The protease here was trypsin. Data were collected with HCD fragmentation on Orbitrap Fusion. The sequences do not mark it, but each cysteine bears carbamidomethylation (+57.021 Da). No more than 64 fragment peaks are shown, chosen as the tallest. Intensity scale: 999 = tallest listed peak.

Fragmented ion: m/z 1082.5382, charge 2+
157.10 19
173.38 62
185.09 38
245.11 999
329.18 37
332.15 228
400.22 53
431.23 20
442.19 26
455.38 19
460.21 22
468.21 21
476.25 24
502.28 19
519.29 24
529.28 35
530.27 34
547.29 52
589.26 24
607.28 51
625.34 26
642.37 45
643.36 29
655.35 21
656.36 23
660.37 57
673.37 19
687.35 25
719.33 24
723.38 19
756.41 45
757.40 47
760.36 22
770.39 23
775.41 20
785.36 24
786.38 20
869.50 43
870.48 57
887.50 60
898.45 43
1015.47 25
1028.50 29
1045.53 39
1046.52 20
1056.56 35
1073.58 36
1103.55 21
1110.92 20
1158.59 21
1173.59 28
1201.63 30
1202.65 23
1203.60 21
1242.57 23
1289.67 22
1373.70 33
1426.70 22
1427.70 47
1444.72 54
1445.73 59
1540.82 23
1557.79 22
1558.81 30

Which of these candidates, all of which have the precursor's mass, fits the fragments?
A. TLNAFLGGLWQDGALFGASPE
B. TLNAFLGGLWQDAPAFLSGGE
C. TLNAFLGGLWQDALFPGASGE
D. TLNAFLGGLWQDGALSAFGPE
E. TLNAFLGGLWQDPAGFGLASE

Answer A: TLNAFLGGLWQDGALFGASPE. Tally of matched b and y ions: 14 for A, 7 for B, 7 for C, 12 for D and 7 for E.

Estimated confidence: 0.99
Peak assignments:
- y2, 245.11
- y3, 332.15
- b9, 887.50
- b14 isotope, 1445.73
- b6, 660.37
- b9-NH3, 870.48
- b14, 1444.72
- b4, 400.22
- b5, 547.29
- y6, 607.28
- b14-NH3, 1427.70
- b8-H2O, 756.41
- b6-H2O, 642.37
- b9-H2O, 869.50
- int. SP, 185.09
- b3, 329.18
- b10, 1073.58
- b5-H2O, 529.28
- b10-NH3, 1056.56
- b5-NH3, 530.27
- b13, 1373.70
- b11, 1201.63
- b6-NH3, 643.36
- y5-H2O, 442.19
- a5, 519.29
- y6-H2O, 589.26
- y5, 460.21
- b14-H2O, 1426.70
- b15, 1557.79
- int. SP-CO, 157.10